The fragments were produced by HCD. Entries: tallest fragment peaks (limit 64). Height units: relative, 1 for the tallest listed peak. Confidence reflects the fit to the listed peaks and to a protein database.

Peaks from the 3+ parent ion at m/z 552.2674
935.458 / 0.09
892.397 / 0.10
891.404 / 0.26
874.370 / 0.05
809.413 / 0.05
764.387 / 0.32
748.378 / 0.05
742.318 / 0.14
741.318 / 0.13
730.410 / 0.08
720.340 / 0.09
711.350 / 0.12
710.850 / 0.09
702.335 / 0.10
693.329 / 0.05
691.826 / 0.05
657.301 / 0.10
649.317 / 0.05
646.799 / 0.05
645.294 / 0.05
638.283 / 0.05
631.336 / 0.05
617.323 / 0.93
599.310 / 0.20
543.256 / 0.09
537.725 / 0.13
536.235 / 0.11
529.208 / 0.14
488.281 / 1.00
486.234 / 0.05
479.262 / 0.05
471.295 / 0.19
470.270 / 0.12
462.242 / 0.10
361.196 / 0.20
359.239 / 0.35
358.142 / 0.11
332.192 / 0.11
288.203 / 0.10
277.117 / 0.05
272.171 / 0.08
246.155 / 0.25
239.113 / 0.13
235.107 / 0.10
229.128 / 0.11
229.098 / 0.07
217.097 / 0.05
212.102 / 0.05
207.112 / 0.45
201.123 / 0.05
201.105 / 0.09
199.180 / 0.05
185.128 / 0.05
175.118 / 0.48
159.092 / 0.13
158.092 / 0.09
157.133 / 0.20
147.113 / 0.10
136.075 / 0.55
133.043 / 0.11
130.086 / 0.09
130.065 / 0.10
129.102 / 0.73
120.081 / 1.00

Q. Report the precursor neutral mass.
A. It is 1653.780 Da, since (m/z − 1.00728) × 3 gives that value.

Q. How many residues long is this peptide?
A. Residue count: 14.

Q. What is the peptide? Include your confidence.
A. AYKPMEGNFEEIAR (almost certain)

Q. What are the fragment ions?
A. 120.08 -> imm F | 136.08 -> imm Y | 157.13 -> int IA-CO | 158.09 -> y1-NH3 | 175.12 -> y1 | 185.13 -> int IA | 201.11 -> int PM-CO | 207.11 -> a2 | 217.10 -> b2-H2O | 229.10 -> int PM | 229.13 -> y2-NH3 | 235.11 -> b2 | 246.16 -> y2 | 277.12 -> int FE | 358.14 -> int PME | 359.24 -> y3 | 470.27 -> y4-H2O | 486.23 -> int KPME | 488.28 -> y4 | 529.21 -> int PMEGN | 599.31 -> y5-H2O | 617.32 -> y5 | 638.28 -> y11-NH3++ | 646.80 -> y11++ | 710.85 -> y12++ | 711.35 -> y12++ isotope | 720.34 -> b6 | 764.39 -> y6 | 874.37 -> b8-NH3 | 891.40 -> b8 | 935.46 -> y8

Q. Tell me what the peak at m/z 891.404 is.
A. The m/z 891.404 peak is b8, meaning the first 8 residues (AYKPMEGN), charge 1+.